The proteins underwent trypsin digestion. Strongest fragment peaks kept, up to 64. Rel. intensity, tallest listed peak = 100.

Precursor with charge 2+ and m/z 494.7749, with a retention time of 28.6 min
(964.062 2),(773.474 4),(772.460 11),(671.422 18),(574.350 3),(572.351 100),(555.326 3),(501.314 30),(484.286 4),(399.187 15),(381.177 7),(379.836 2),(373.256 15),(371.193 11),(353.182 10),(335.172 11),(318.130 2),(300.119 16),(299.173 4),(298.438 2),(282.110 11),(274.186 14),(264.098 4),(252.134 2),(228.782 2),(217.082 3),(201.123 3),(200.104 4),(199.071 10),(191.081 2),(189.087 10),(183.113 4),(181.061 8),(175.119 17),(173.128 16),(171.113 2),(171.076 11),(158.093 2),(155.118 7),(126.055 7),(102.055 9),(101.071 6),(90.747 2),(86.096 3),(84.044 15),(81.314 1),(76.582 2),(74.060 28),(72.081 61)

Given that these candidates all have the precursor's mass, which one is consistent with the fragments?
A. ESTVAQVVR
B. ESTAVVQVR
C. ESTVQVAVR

Option: A; peptide: ESTVAQVVR. b and y ions matched to peaks: 9 for A, 7 for B and 7 for C.

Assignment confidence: firm, 99%
Identified fragments: [(72.081, "imm. V"), (74.060, "imm. T"), (84.044, "imm. E-H2O"), (101.071, "imm. Q"), (102.055, "a1"), (158.093, "y1-NH3"), (171.113, "internal VA"), (173.128, "internal TV-CO"), (175.119, "y1"), (183.113, "internal TV-H2O"), (189.087, "a2"), (199.071, "b2-H2O"), (200.104, "internal AQ"), (201.123, "internal TV"), (217.082, "b2"), (274.186, "y2"), (299.173, "internal VAQ"), (300.119, "b3-H2O"), (318.130, "b3"), (373.256, "y3"), (399.187, "b4-H2O"), (484.286, "y4-NH3"), (501.314, "y4"), (555.326, "y5-NH3"), (572.351, "y5"), (671.422, "y6"), (772.460, "y7")]